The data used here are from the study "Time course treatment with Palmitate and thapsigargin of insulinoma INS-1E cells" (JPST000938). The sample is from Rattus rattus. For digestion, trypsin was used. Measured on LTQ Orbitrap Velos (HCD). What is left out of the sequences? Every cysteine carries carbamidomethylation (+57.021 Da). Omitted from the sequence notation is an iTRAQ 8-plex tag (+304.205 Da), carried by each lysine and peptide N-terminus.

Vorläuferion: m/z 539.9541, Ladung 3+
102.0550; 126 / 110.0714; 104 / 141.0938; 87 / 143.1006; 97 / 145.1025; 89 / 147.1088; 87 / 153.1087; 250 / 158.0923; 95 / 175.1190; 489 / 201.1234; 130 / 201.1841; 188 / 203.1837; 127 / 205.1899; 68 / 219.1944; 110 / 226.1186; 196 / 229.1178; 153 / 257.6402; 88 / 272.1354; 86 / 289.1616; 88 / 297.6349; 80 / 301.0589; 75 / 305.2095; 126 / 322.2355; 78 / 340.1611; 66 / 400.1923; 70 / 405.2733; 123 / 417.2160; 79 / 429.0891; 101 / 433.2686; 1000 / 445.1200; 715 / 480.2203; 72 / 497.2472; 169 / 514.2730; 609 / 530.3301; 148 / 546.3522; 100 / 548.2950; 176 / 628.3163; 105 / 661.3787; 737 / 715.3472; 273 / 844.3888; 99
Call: QIDLESNPQNR
How sure: almost certain
Modifications: only the fixed ones
Error: -1.3 ppm
Explained intensity: 65%
Bonds covered: 10 of 10
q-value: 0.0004
Residues the ladder does not order: none
Peak identities:
102.0550; 126 [immonium E] / 110.0714; 104 [unknown] / 141.0938; 87 [unknown] / 143.1006; 97 [unknown] / 145.1025; 89 [unknown] / 147.1088; 87 [unknown] / 153.1087; 250 [unknown] / 158.0923; 95 [y1-NH3] / 175.1190; 489 [y1] / 201.1234; 130 [int. ID-CO] / 201.1841; 188 [unknown] / 203.1837; 127 [unknown] / 205.1899; 68 [unknown] / 219.1944; 110 [unknown] / 226.1186; 196 [int. PQ] / 229.1178; 153 [int. ID] / 257.6402; 88 [y4++] / 272.1354; 86 [y2-NH3] / 289.1616; 88 [y2] / 297.6349; 80 [unknown] / 301.0589; 75 [unknown] / 305.2095; 126 [cleaved tag] / 322.2355; 78 [unknown] / 340.1611; 66 [int. NPQ] / 400.1923; 70 [y3-NH3] / 405.2733; 123 [a1] / 417.2160; 79 [y3] / 429.0891; 101 [unknown] / 433.2686; 1000 [b1] / 445.1200; 715 [unknown] / 480.2203; 72 [unknown] / 497.2472; 169 [y4-NH3] / 514.2730; 609 [y4] / 530.3301; 148 [unknown] / 546.3522; 100 [b2] / 548.2950; 176 [unknown] / 628.3163; 105 [y5] / 661.3787; 737 [b3] / 715.3472; 273 [y6] / 844.3888; 99 [y7]